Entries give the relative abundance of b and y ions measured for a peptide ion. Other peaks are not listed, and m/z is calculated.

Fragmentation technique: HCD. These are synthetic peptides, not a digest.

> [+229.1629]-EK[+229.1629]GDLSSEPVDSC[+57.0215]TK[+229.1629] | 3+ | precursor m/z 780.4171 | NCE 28
m/z 319.181, Int. 2 <y3++>; m/z 358.739, Int. 2 <b2++>; m/z 359.213, Int. 7 <b1>; m/z 376.276, Int. 26 <y1>; m/z 387.250, Int. 1 <b3++>; m/z 444.763, Int. 100 <b4++>
m/z 477.323, Int. 27 <y2>; m/z 501.305, Int. 15 <b5++>; m/z 518.271, Int. 16 <y7++>; m/z 544.821, Int. 26 <b6++>; m/z 588.337, Int. 28 <b7++>; m/z 637.354, Int. 21 <y3>
m/z 652.859, Int. 71 <b8++>; m/z 701.385, Int. 27 <b9++>; m/z 716.471, Int. 4 <b2>; m/z 724.386, Int. 62 <y4>; m/z 750.919, Int. 12 <b10++>; m/z 773.492, Int. 1 <b3>
m/z 808.433, Int. 21 <b11++>; m/z 839.413, Int. 60 <y5>; m/z 851.949, Int. 2 <b12++>; m/z 888.519, Int. 21 <b4>; m/z 938.481, Int. 17 <y6>; m/z 982.488, Int. 1 <b14++>
m/z 991.019, Int. 2 <y14++>; m/z 1001.603, Int. 6 <b5>; m/z 1035.534, Int. 54 <y7>; m/z 1088.635, Int. 6 <b6>; m/z 1164.577, Int. 4 <y8>; m/z 1175.667, Int. 7 <b7>
m/z 1251.609, Int. 4 <y9>; m/z 1304.710, Int. 24 <b8>; m/z 1338.641, Int. 4 <y10>; m/z 1451.725, Int. 5 <y11>; m/z 1615.858, Int. 2 <b11>

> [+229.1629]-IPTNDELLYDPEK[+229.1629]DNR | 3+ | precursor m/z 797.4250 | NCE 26
m/z 175.119, Int. 1 <y1>; m/z 289.162, Int. 21 <y2>; m/z 343.254, Int. 22 <b1>; m/z 381.227, Int. 3 <y4++>; m/z 494.275, Int. 100 <y6++>; m/z 551.788, Int. 1 <y7++>
m/z 633.320, Int. 2 <y8++>; m/z 689.862, Int. 1 <y9++>; m/z 746.404, Int. 3 <y10++>; m/z 770.425, Int. 4 <b5>; m/z 810.925, Int. 6 <y11++>; m/z 899.467, Int. 4 <b6>
m/z 987.542, Int. 5 <y6>; m/z 1012.551, Int. 3 <b7>; m/z 1024.510, Int. 27 <y15++>; m/z 1051.557, Int. 18 <b14++>; m/z 1102.569, Int. 2 <y7>; m/z 1108.578, Int. 2 <b15++>
m/z 1125.635, Int. 2 <b8>; m/z 1265.632, Int. 2 <y8>; m/z 1403.726, Int. 20 <b10>

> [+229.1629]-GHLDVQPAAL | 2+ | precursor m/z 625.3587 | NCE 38
m/z 132.102, Int. 9 <y1>; m/z 203.139, Int. 16 <y2>; m/z 274.176, Int. 7 <y3>; m/z 287.192, Int. 5 <b1>; m/z 371.229, Int. 39 <y4>; m/z 376.219, Int. 57 <b5++>
m/z 424.251, Int. 34 <b2>; m/z 440.248, Int. 100 <b6++>; m/z 488.774, Int. 14 <b7++>; m/z 524.293, Int. 4 <b8++>; m/z 537.335, Int. 14 <b3>; m/z 652.362, Int. 66 <b4>
m/z 751.430, Int. 36 <b5>; m/z 879.489, Int. 39 <b6>

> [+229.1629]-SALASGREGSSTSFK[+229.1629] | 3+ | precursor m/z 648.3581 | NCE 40
m/z 317.202, Int. 55 <b1>; m/z 376.276, Int. 100 <y1>; m/z 388.239, Int. 65 <b2>; m/z 436.761, Int. 24 <b7++>; m/z 471.758, Int. 3 <y7++>; m/z 501.323, Int. 84 <b3>
m/z 523.344, Int. 54 <y2>; m/z 529.793, Int. 6 <b9++>; m/z 572.361, Int. 84 <b4>; m/z 610.376, Int. 76 <y3>; m/z 614.330, Int. 6 <y9++>; m/z 616.825, Int. 11 <b11++>
m/z 642.841, Int. 6 <y10++>; m/z 659.393, Int. 39 <b5>; m/z 667.349, Int. 9 <b12++>; m/z 686.357, Int. 11 <y11++>; m/z 710.865, Int. 17 <b13++>; m/z 711.424, Int. 44 <y4>
m/z 716.414, Int. 25 <b6>; m/z 721.875, Int. 18 <y12++>; m/z 778.418, Int. 19 <y13++>; m/z 784.399, Int. 15 <b14++>; m/z 798.456, Int. 39 <y5>; m/z 813.936, Int. 30 <y14++>
m/z 885.488, Int. 52 <y6>; m/z 942.509, Int. 39 <y7>; m/z 1071.552, Int. 27 <y8>

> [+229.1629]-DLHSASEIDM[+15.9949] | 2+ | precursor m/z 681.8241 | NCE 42
m/z 166.053, Int. 47 <y1>; m/z 281.080, Int. 35 <y2>; m/z 345.197, Int. 70 <b1>; m/z 377.208, Int. 24 <b5++>; m/z 420.724, Int. 28 <b6++>; m/z 458.281, Int. 100 <b2>
m/z 485.246, Int. 9 <b7++>; m/z 595.340, Int. 62 <b3>; m/z 682.372, Int. 44 <b4>; m/z 753.409, Int. 21 <b5>; m/z 840.441, Int. 18 <b6>; m/z 969.484, Int. 17 <b7>

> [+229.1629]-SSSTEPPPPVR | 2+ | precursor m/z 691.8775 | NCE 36
m/z 175.119, Int. 25 <y1>; m/z 317.202, Int. 11 <b1>; m/z 371.240, Int. 1 <y3>; m/z 404.234, Int. 8 <b2>; m/z 468.293, Int. 7 <y4>; m/z 491.266, Int. 8 <b3>
m/z 565.346, Int. 8 <y5>; m/z 592.314, Int. 12 <b4>; m/z 662.398, Int. 100 <y6>; m/z 721.357, Int. 89 <b5>; m/z 791.441, Int. 4 <y7>; m/z 818.409, Int. 15 <b6>
m/z 892.489, Int. 6 <y8>; m/z 915.462, Int. 1 <b7>; m/z 979.521, Int. 7 <y9>; m/z 1066.553, Int. 12 <y10>; m/z 1208.636, Int. 4 <b10>

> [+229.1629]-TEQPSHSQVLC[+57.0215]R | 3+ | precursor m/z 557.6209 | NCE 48
m/z 175.119, Int. 30 <y1>; m/z 331.218, Int. 30 <b1>; m/z 335.150, Int. 14 <y2>; m/z 448.234, Int. 14 <y3>; m/z 450.229, Int. 2 <y7++>; m/z 455.235, Int. 4 <b6++>
m/z 460.260, Int. 100 <b2>; m/z 498.751, Int. 6 <b7++>; m/z 547.302, Int. 15 <y4>; m/z 562.780, Int. 2 <b8++>; m/z 588.319, Int. 98 <b3>; m/z 675.361, Int. 12 <y5>
m/z 685.372, Int. 7 <b4>; m/z 762.393, Int. 39 <y6>; m/z 772.404, Int. 20 <b5>; m/z 899.452, Int. 7 <y7>; m/z 986.484, Int. 4 <y8>; m/z 1083.536, Int. 3 <y9>

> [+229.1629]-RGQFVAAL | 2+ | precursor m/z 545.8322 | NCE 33
m/z 132.102, Int. 11 <y1>; m/z 203.139, Int. 19 <y2>; m/z 274.176, Int. 3 <y3>; m/z 359.714, Int. 12 <b4++>; m/z 386.271, Int. 2 <b1>; m/z 409.248, Int. 46 <b5++>
m/z 444.766, Int. 100 <b6++>; m/z 480.285, Int. 94 <b7++>; m/z 718.420, Int. 5 <b4>; m/z 817.488, Int. 13 <b5>; m/z 888.525, Int. 17 <b6>; m/z 959.562, Int. 7 <b7>

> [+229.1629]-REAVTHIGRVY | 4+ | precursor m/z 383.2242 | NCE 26
m/z 182.081, Int. 3 <y1>; m/z 193.639, Int. 1 <b1++>; m/z 258.161, Int. 2 <b2++>; m/z 281.150, Int. 1 <y2>; m/z 293.679, Int. 2 <b3++>; m/z 304.182, Int. 8 <y5++>
m/z 308.514, Int. 11 <b6+++>; m/z 343.213, Int. 8 <b4++>; m/z 372.711, Int. 6 <y6++>; m/z 393.737, Int. 46 <b5++>; m/z 417.249, Int. 4 <b9+++>; m/z 423.235, Int. 3 <y7++>
m/z 437.251, Int. 2 <y3>; m/z 462.267, Int. 70 <b6++>; m/z 472.769, Int. 2 <y8++>; m/z 494.272, Int. 100 <y4>; m/z 508.288, Int. 2 <y9++>; m/z 607.356, Int. 51 <y5>
m/z 685.419, Int. 3 <b4>; m/z 744.415, Int. 2 <y6>; m/z 786.467, Int. 8 <b5>

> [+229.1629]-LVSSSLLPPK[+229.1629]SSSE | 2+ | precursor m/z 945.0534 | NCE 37
m/z 343.254, Int. 49 <b1>; m/z 442.323, Int. 22 <b2>; m/z 529.355, Int. 11 <b3>; m/z 616.387, Int. 7 <b4>; m/z 703.419, Int. 28 <b5>; m/z 740.979, Int. 5 <b10++>
m/z 766.414, Int. 7 <y5>; m/z 816.503, Int. 47 <b6>; m/z 863.467, Int. 17 <y6>; m/z 929.587, Int. 41 <b7>; m/z 960.520, Int. 100 <y7>; m/z 1073.604, Int. 9 <y8>

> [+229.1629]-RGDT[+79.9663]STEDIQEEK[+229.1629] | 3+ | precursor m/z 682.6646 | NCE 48
m/z 193.639, Int. 6 <b1++>; m/z 222.150, Int. 8 <b2++>; m/z 279.664, Int. 100 <b3++>; m/z 376.276, Int. 84 <y1>; m/z 386.271, Int. 18 <b1>; m/z 443.293, Int. 7 <b2>
m/z 505.318, Int. 47 <y2>; m/z 558.320, Int. 22 <b3>; m/z 634.361, Int. 32 <y3>; m/z 762.419, Int. 11 <y4>; m/z 875.504, Int. 7 <y5>